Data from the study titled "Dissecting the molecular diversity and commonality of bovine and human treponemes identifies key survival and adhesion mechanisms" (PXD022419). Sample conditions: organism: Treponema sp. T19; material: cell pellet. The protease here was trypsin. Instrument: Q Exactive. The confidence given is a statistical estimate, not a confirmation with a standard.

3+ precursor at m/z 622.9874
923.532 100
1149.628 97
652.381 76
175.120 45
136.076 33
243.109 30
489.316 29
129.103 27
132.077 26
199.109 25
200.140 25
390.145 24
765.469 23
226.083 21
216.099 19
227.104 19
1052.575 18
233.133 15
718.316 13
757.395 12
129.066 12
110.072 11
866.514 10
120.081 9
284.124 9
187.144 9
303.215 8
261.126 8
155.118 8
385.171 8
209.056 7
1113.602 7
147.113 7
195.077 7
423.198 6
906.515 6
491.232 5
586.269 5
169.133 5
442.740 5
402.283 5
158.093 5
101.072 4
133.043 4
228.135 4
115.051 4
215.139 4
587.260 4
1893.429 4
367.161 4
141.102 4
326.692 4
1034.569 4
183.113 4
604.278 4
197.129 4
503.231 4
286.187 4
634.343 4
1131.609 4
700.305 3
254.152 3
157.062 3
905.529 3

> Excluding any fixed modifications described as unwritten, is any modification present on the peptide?
Yes, it carries oxidation on M3.

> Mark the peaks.
y(1)+	175.120
y(2)+	303.215
y(3)+	402.283
y(4)+	489.316
y(5)+	652.381
y(5)++	326.692
y(6)+	765.469
y(7)+	866.514
y(8)+	923.532
y(9)+	1052.575
y(10)+	1149.628
b(2)+	243.109
b(3)+	390.145
b(4)+	503.231
b(5)+	604.278
b(6)+	718.316
y(1)-NH3+	158.093
y(2)-NH3+	286.187
y(8)-H2O+	905.529
y(8)-NH3+	906.515
y(9)-H2O+	1034.569
y(10)-H2O+	1131.609
b(2)-NH3+	226.083
b(5)-H2O+	586.269
b(6)-H2O+	700.305
int. IT-CO	187.144
int. IT-H2O	197.129
int. PE-CO	199.109
int. IT	215.139
int. TN	216.099
int. PE	227.104
int. M[Oxidation]I-CO	233.133
int. M[Oxidation]I	261.126
int. PEG	284.124
int. PEGT	385.171
imm Q	101.072
imm Y	136.076

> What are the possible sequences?
NQM[Oxidation]ITNPEGTIYSVKR
Confidence: 99%

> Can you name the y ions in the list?
y1, y2, y3, y4, y5, y6, y7, y8, y9 and y10.

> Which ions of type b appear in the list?
b2, b3, b4, b5 and b6.